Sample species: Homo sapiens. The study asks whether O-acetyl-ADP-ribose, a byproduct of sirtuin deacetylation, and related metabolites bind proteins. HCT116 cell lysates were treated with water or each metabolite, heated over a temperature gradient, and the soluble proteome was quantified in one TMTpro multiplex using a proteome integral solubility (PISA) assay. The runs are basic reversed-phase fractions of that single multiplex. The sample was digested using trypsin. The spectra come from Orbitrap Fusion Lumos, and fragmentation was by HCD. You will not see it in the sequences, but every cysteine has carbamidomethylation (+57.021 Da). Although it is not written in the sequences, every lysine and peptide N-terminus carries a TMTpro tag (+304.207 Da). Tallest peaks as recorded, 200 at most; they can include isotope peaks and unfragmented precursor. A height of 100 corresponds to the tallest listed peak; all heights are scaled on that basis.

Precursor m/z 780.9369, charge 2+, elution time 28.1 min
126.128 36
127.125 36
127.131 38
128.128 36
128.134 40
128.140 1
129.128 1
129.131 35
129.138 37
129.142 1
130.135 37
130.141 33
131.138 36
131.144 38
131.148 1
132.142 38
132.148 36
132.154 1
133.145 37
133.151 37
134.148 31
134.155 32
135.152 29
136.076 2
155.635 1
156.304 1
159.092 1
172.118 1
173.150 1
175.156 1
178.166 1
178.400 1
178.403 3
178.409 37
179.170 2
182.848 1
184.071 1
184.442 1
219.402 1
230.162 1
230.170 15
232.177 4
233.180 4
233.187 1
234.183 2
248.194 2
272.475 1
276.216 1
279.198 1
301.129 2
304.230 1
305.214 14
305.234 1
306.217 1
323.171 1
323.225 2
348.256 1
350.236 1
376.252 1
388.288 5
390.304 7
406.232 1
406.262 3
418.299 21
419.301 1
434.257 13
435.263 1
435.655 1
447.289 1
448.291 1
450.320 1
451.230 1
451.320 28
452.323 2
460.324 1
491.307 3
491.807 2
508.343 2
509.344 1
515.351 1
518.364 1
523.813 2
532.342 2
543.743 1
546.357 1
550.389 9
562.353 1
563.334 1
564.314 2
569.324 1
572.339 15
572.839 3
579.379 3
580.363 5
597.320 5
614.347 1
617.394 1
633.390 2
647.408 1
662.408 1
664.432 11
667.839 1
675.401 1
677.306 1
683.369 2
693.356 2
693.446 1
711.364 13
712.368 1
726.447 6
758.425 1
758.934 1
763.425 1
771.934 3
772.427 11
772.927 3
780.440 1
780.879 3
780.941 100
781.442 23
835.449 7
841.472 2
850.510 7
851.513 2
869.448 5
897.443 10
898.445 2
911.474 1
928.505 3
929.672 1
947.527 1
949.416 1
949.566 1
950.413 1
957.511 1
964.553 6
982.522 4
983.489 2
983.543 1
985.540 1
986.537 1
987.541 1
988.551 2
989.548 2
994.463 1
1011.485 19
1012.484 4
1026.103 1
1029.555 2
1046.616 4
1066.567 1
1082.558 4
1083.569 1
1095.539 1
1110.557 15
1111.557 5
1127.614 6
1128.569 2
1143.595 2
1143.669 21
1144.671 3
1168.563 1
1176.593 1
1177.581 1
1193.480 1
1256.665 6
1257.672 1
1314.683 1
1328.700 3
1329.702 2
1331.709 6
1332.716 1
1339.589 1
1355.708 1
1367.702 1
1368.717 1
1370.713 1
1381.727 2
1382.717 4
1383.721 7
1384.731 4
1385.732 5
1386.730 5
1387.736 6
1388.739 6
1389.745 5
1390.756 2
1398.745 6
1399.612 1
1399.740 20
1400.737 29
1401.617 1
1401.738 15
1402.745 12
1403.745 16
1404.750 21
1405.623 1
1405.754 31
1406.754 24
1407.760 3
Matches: {"EYNWNVK": "99%"}
Elemental formula: C60[13C]14H111N13[15N]4O19
Share of listed intensity explained: 66%
Bond coverage: 6 of 6
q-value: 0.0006
Protein: RNA polymerase II-associated factor 1 homolog (PAF1, Q8N7H5)
Organism: Homo sapiens
Order not shown by the fragments: none
Peak assignments:
reporter ion	126.128
reporter ion	127.125
reporter ion	127.131
reporter ion	128.128
reporter ion	128.134
reporter ion	128.140
reporter ion	129.128
reporter ion	129.131
reporter ion	129.138
reporter ion	129.142
reporter ion	130.135
reporter ion	130.141
reporter ion	131.138
reporter ion	131.144
reporter ion	131.148
reporter ion	132.142
reporter ion	132.148
reporter ion	132.154
reporter ion	133.145
reporter ion	133.151
reporter ion	134.148
reporter ion	134.155
reporter ion	135.152
imm Y	136.076
imm W	159.092
tag ion	305.214
tag ion iso1	306.217
a1	406.262
b1	434.257
b1 iso1	435.263
y1	451.320
y1 iso1	452.323
y2	550.389
y6^2+	564.314
a2	569.324
b2	597.320
y3-NH3	647.408
y3	664.432
a3	683.369
b3-H2O	693.356
b3	711.364
b3 iso1	712.368
p-H2O^2+	771.934
p-NH3^2+	772.427
p-NH3^2+ iso1	772.927
p^2+	780.941
p^2+ iso1	781.442
y4	850.510
y4 iso1	851.513
a4	869.448
b4	897.443
b4 iso1	898.445
y5-NH3	947.527
y5	964.553
a5	983.489
b5-NH3	994.463
b5	1011.485
b5 iso1	1012.484
a6	1082.558
a6 iso1	1083.569
b6	1110.557
b6 iso1	1111.557
y6	1127.614
Probably co-isolated: LNTSDFQK, 2+, precursor 780.95. Ions: b2 532.342, y2 579.379, b3 633.390, y3 726.447, b5 835.449, y4 841.472, y5 928.505, b6 982.522, y6 1029.555, y7 1143.595